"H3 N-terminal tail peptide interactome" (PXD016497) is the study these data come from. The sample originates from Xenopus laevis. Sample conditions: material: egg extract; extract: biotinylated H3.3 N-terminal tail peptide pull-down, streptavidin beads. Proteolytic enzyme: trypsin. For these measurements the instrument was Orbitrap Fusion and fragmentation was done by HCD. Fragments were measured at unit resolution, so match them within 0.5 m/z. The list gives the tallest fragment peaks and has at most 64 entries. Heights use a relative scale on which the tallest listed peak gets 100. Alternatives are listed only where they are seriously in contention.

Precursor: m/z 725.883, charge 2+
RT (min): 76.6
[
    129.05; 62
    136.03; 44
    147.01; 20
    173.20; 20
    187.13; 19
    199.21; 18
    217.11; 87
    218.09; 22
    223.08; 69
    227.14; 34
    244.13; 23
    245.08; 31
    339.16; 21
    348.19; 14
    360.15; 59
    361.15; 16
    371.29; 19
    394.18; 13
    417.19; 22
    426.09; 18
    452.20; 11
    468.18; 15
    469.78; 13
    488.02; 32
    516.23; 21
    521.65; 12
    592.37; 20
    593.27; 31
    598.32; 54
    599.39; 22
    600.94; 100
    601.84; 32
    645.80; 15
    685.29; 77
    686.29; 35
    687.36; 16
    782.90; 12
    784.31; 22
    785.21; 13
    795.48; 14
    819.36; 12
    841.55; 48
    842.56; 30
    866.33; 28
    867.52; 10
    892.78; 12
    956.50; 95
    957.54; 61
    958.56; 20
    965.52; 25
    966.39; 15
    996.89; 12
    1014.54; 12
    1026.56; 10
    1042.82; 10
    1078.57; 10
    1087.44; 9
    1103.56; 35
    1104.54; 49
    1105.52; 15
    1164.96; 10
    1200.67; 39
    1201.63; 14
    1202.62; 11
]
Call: SYPFDGVSPLQLK - high, 99%
Calculated mass: 1449.7504 Da | Cleavages seen: 8 of 12 | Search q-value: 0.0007 | Neutral mass: 1449.751 Da | Stretches of unproven order: S1-Y2, P9-L12
Matched peaks: y1 at 147.01; y5 at 598.32; y6 at 685.29; y7 at 784.31; y8 at 841.55; y9 at 956.50; y10 at 1103.56; y11 at 1200.67; y11^2 at 600.94; b3 at 348.19; y1-H2O at 129.05; y3-NH3 at 371.29; a2 at 223.08; imm. Y at 136.03; y5 13C at 599.39; y6 13C at 686.29; y7 13C at 785.21; y8 13C at 842.56; y9 13C at 957.54; y11 13C at 1201.63